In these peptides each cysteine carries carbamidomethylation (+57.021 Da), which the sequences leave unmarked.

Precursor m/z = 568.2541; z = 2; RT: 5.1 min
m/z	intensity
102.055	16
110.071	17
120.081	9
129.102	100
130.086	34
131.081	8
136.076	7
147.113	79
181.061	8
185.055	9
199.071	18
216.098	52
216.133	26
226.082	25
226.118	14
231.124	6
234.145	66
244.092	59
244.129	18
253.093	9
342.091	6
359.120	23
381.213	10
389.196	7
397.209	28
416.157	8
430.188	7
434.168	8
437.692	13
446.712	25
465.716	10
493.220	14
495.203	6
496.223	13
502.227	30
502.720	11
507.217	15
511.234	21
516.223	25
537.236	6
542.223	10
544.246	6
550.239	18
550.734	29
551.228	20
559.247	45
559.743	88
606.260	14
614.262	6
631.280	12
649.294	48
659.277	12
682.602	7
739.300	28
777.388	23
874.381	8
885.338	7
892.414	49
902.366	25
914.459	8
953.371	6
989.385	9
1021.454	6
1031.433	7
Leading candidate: NEDKH[+15.9949]DFSK - 40% / anything else - 60%
Assigned peaks:
ion	m/z
y1+	147.113
y2+	234.145
y3+	381.213
y5+	649.294
y6+	777.388
y6++	389.196
y7+	892.414
y7++	446.712
y8+	1021.454
y8++	511.234
b2+	244.092
b3+	359.120
b7+	902.366
b8+	989.385
b8++	495.203
y1-H2O+	129.102
y1-NH3+	130.086
y2-H2O+	216.133
y5-H2O+	631.280
y8-H2O++	502.227
y8-NH3++	502.720
b2-H2O+	226.082
b3-NH3+	342.091
b7-NH3+	885.338
a2+	216.098
precursor-H2O++	559.247
precursor-NH3++	559.743
internal DK	244.129
internal H[+15.9949]DF	416.157
immonium E	102.055
immonium H	110.071
immonium F	120.081

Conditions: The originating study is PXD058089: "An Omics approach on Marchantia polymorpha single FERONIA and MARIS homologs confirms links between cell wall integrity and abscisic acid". Organism: Marchantia polymorpha. Sample conditions: run type: fraction series; material: thallus with rhizoids; pooled conditions: Tak-1, Tak-2, Mpfer-1, Mpmri-1; extract: strong cation exchange fractionation; fraction: SCX fraction 8. The peptides come from proteins digested with trypsin. The mass spectrometer used was Q Exactive Plus, with HCD as the fragmentation method.